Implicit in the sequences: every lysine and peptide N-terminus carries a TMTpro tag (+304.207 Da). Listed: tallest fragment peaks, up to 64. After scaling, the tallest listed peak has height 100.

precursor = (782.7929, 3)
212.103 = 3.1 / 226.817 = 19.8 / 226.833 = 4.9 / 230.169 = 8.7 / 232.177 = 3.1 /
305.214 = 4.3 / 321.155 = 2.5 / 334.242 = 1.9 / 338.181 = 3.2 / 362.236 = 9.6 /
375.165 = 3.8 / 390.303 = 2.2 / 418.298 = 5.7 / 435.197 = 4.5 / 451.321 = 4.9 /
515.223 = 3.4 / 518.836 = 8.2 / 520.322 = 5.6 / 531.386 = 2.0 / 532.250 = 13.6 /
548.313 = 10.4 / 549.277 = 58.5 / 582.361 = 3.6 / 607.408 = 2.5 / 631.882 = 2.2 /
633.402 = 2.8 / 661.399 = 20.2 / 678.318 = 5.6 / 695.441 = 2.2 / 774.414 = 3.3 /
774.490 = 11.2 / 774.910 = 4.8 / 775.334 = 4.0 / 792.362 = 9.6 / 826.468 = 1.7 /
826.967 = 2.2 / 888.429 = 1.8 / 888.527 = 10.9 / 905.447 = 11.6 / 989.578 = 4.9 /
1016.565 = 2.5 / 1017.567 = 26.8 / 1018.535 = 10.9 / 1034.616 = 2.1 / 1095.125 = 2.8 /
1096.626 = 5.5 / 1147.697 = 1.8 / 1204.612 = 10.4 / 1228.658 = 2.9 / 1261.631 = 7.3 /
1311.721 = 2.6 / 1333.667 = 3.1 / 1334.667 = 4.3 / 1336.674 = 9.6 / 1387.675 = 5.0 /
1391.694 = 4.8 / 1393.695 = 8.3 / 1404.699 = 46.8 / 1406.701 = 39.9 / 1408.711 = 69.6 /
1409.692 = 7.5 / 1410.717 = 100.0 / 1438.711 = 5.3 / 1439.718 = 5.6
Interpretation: IAKDPEFQNIMK [0.90]
Mods: only the fixed ones | Calculated monoisotopic mass: 2345.3599 Da | Intensity explained: 16% | Bond coverage: 6 of 11 | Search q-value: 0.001 | Observed mass: 2345.357 Da
Fragment assignments:
ion	m/z
y9-17	1408.711
b4(2+)	518.836
b1	418.298
y1	451.321
intact tag	305.214
y2	582.361
b9(2+) iso1	826.967
b6(2+)	631.882
y3	695.441
a1	390.303
b9(2+)	826.468
Probable co-eluting peptide: GWLLNEPNYR (2+, m/z 783.42): y2 338.181, b2 548.313, y4 549.277, b3 661.399, y5 678.318, y6 792.362, b5 888.527, y7 905.447, b6 1017.567, y8 1018.535, y9 1204.612, b8 1228.658

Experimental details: Enzyme: trypsin. Mass spectrometer: Orbitrap Fusion Lumos.